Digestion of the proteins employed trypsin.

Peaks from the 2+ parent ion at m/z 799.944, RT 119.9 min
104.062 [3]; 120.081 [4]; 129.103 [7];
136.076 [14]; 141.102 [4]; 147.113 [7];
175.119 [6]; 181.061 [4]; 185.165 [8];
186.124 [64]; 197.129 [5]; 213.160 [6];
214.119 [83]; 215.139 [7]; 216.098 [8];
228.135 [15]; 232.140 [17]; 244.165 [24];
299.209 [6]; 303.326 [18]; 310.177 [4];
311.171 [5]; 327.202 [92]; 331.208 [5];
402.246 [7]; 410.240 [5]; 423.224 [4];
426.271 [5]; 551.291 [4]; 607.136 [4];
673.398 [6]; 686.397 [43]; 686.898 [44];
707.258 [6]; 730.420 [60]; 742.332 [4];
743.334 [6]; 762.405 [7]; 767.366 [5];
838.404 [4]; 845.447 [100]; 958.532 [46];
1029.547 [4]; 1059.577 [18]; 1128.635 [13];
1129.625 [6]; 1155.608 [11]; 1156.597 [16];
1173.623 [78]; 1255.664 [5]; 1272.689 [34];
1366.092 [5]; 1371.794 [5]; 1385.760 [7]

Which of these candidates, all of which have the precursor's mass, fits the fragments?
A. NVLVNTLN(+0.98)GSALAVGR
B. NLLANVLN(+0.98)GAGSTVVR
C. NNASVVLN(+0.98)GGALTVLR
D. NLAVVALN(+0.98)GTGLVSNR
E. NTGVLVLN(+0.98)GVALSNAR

NVLVNTLN(+0.98)GSALAVGR, listed as A. Matching the b and y ions to the spectrum gives 15 for A, 2 for B, 1 for C, 2 for D and 3 for E.

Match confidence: very strong, 99%
Fragment assignments:
y1	175.12
int VL-CO	185.17
a2	186.12
int TL-H2O	197.13
int VL	213.16
b2	214.12
int TL	215.14
int NT	216.10
int AVG	228.14
y2	232.14
a3	299.21
b3-NH3	310.18
b3	327.20
y3	331.21
y4	402.25
y9(2+)	423.22
b4	426.27
y7	673.40
y8	730.42
y9	845.45
y10	958.53
y11	1059.58
y12-H2O	1155.61
y12-NH3	1156.60
y12	1173.62
y13-NH3	1255.66
y13	1272.69